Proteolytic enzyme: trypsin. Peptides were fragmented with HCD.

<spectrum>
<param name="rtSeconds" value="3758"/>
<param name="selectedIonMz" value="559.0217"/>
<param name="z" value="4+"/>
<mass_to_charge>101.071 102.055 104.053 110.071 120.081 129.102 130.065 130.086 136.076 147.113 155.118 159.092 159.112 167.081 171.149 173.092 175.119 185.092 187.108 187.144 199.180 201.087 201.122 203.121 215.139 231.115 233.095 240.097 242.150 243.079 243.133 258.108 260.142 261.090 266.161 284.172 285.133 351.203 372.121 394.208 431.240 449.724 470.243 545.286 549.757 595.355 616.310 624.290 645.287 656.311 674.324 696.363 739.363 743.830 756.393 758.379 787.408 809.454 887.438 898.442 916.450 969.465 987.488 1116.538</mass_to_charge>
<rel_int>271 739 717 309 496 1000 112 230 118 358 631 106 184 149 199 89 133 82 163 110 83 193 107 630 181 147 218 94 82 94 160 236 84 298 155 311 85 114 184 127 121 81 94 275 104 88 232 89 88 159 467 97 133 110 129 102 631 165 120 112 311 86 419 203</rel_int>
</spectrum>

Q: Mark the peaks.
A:
m/z 147.113: y1
m/z 284.172: y2
m/z 431.240: y3
m/z 545.286: y4
m/z 674.324: y5
m/z 787.408: y6
m/z 394.208: y6++
m/z 916.450: y7
m/z 987.488: y8
m/z 1116.538: y9
m/z 624.290: y10++
m/z 231.115: b2
m/z 616.310: b5
m/z 129.102: y1-H2O
m/z 130.086: y1-NH3
m/z 266.161: y2-H2O
m/z 656.311: y5-H2O
m/z 898.442: y7-H2O
m/z 449.724: y7-H2O++
m/z 549.757: y9-H2O++
m/z 743.830: y12-H2O++
m/z 470.243: b4-H2O
m/z 969.465: b8-NH3
m/z 203.121: a2
m/z 173.092: int(EA-CO)
m/z 201.087: int(EA)
m/z 215.139: int(EL-CO)
m/z 233.095: int(EM-CO)
m/z 240.097: int(EQ-H2O)
m/z 242.150: int(QI)
m/z 243.079: int(EM-H2O)
m/z 243.133: int(EL)
m/z 258.108: int(EQ)
m/z 260.142: int(MK)
m/z 261.090: int(EM)
m/z 285.133: int(FH)
m/z 101.071: Imm-Q
m/z 102.055: Imm-E
m/z 104.053: Imm-M
m/z 110.071: Imm-H
m/z 120.081: Imm-F

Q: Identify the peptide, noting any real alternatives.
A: VMKEQIQEMEAELENFHK (confident, 99%)

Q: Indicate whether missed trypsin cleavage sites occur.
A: The number of missed sites is 1: after K3.

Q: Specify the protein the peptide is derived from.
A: Cilia- and flagella-associated protein 57 (CFAP57, Q96MR6), residues 996 to 1013.

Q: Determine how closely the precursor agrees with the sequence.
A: With a calculated m/z of 559.0211, the error comes to +1.0 ppm.

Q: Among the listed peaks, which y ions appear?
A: y1, y2, y3, y4, y5, y6, y7, y8, y9 and y10.